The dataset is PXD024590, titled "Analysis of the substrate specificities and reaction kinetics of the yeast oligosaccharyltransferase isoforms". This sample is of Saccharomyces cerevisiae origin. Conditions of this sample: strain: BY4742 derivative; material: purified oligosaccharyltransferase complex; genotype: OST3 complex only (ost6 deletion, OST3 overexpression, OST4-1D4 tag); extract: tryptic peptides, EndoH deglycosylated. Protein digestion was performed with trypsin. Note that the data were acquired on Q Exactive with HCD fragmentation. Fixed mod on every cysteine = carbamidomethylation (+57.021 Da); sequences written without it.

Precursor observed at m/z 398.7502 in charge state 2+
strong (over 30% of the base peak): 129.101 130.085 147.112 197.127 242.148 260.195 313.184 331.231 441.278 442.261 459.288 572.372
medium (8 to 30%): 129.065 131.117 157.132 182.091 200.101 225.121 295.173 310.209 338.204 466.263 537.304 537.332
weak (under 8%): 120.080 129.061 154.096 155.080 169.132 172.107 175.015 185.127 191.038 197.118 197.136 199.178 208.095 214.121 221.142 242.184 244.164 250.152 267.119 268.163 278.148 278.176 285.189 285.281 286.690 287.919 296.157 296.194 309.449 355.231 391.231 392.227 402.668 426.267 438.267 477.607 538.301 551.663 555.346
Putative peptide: (pyro)-QIIQAIK, 0.99
Theoretical neutral mass: 795.4854 Da
Precursor error: +0.5 ppm
Matched intensity: 87%
Bond coverage: 5 of 6
Source protein: Dolichyl-diphosphooligosaccharide--protein glycosyltransferase subunit 3 (OST3, P48439)
Residues: 164-170
Measured neutral mass: 795.486 Da
Stretches of unproven order: Q1-I2
Marked peaks:
a2: 197.127
y1: 147.112
y3: 331.231
y4-NH3: 442.261
y4: 459.288
IQA internal: 313.184
y5: 572.372
IQ internal: 242.148
y1-NH3: 130.085
y2: 260.195
y4-H2O: 441.278
y1-H2O: 129.101
b3: 338.204
AI-CO internal: 157.132
QA internal: 200.101
b2: 225.121
b4: 466.263
b5: 537.304
a3: 310.209
y5^2: 286.690
QA-CO internal: 172.107
y2-H2O: 242.184
y5-NH3^2: 278.176
IIQ internal: 355.231
AI internal: 185.127
y5-NH3: 555.346
IIQA internal: 426.267
a4: 438.267
b2-NH3: 208.095